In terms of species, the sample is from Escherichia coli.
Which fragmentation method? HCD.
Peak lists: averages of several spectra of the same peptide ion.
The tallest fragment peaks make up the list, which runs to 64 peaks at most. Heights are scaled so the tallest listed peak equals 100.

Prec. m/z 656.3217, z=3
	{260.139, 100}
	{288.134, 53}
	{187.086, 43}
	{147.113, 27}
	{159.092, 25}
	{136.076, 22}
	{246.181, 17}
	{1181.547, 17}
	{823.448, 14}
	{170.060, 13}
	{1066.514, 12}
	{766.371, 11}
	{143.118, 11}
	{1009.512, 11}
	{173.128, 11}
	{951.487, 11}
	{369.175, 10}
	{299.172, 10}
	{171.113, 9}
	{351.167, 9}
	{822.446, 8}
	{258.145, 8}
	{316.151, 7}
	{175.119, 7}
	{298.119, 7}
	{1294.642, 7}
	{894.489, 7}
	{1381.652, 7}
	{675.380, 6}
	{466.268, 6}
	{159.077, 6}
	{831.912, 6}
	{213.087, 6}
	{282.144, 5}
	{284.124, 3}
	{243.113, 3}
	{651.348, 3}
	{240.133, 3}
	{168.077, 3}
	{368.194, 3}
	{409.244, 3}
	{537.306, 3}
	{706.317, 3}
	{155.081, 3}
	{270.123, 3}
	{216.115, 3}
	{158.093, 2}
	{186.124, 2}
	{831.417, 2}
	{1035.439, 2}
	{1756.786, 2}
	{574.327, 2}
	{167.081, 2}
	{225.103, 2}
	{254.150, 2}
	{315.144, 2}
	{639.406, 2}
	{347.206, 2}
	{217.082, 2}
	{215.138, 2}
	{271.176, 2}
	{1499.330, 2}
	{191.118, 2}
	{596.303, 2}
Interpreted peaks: y1 +K at 147.113; y2 +V at 246.181; y3 +Y at 409.244; y4 +G at 466.268; y5 +A at 537.306; y6 +N at 651.348; y7 +D at 766.371; y9 +GK at 951.487; y10 +D at 1066.514; y11 +D at 1181.547; y12 +L at 1294.642; y13 +S at 1381.652; b2 +TW at 288.134; y16-H2O++ at 831.417; y16-NH3++ at 831.912; b2-H2O at 270.123; a2 at 260.139; int GL-CO at 143.118; int GL at 171.113; int GK at 186.124; int GLS-H2O at 240.133; int NAG at 243.113; int GLS at 258.145; int QGL at 299.172; int WQ at 315.144; int SLD at 316.151; imm Y at 136.076; imm W at 159.092
Call: TWQGLSLDDGKDNAGYVK
P(correct): 99%
PTMs: none
Molecular formula: C86H131N23O30
Bonds covered: 13 of 17
Source protein: Antigen 43 (flu, P39180)
Taxon: Escherichia coli